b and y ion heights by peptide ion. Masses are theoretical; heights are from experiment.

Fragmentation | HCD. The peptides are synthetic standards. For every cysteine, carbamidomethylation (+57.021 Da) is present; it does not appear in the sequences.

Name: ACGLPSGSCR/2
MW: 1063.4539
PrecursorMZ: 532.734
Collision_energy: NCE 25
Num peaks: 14
175.119 2 y1
232.075 14 b2
289.096 32 b3
332.148 5 y6++
388.690 1 y7++
402.181 21 b4
422.182 1 y3
479.203 3 y4
497.216 3 y9++
566.235 3 y5
586.265 1 b6
663.288 100 y6
776.372 2 y7
833.393 19 y8

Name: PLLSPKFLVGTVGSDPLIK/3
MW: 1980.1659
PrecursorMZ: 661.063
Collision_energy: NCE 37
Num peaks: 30
147.113 16 y1
211.144 77 b2
260.197 23 y2
318.708 2 b6++
324.228 27 b3
373.281 3 y3
392.242 4 b7++
411.260 17 b4
448.784 5 b8++
470.334 100 y4
498.318 2 b9++
508.313 2 b5
636.408 4 b6
672.393 15 y6
673.390 5 y13++
729.414 50 y7
737.437 2 y14++
783.476 7 b7
785.964 2 y15++
828.483 16 y8
829.480 6 y16++
896.560 13 b8
929.530 5 y9
986.552 24 y10
995.629 4 b9
1052.650 3 b10
1085.620 5 y11
1153.698 3 b11
1198.704 5 y12
1345.773 3 y13

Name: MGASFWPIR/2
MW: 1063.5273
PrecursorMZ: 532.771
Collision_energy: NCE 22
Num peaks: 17
175.119 3 y1
189.069 9 b2
260.106 11 b3
288.203 2 y2
347.138 5 b4
359.705 2 y5++
385.256 19 y3
403.221 1 y6++
438.740 2 y7++
494.207 4 b5
571.335 40 y4
680.286 4 b6
718.404 100 y5
805.436 14 y6
876.473 6 y7
890.423 1 b8
933.494 14 y8